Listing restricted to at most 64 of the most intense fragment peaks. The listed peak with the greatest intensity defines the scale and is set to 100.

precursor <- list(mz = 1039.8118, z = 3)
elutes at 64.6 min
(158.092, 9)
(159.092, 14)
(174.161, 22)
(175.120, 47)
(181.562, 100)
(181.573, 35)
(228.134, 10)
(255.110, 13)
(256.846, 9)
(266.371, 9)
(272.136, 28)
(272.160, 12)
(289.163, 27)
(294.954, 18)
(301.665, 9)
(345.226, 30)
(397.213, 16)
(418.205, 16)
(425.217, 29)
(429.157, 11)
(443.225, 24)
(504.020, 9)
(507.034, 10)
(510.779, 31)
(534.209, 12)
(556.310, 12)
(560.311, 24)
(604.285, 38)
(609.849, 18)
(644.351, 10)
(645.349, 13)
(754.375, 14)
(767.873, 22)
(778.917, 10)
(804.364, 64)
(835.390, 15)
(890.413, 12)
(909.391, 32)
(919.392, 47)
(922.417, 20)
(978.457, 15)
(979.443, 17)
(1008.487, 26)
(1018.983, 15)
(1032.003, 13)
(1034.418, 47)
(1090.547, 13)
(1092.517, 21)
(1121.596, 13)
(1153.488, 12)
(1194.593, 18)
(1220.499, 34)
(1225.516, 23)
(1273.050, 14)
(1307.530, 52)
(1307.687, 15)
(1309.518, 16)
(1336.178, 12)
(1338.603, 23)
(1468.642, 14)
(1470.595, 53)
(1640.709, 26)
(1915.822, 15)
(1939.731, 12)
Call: GNTK(ac)IIGSHHDFQGLYSWDDAEWENR
Reliability: 99%
Modified residues: acetylation on K4
Theoretical neutral mass: 3116.4013 Da
Precursor error: +3.9 ppm
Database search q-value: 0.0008
Species: Saccharomyces cerevisiae
Residues whose order the peaks leave open: G1-K4, I6-D11, F12-Q13, A21-E22
Identified fragments:
* 158.09 = y1-NH3
* 159.09 = imm(W)
* 175.12 = y1
* 255.11 = b3-H2O
* 272.14 = y2-NH3
* 272.16 = int. TK(ac)
* 289.16 = y2
* 418.21 = y3
* 425.22 = b4-H2O
* 443.23 = b4
* 556.31 = b5
* 604.29 = y4
* 767.87 = b14 2+
* 804.36 = y6
* 919.39 = y7
* 1034.42 = y8
* 1220.50 = y9
* 1273.05 = y21-NH3 2+
* 1307.53 = y10
* 1470.60 = y11
* 1640.71 = y13
* 1915.82 = y15

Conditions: organism=Saccharomyces cerevisiae. Conditions of this sample: material: cells; medium: medium lacking leucine and uracil. The protease used was trypsin. Instrument and fragmentation method: Orbitrap Eclipse, HCD.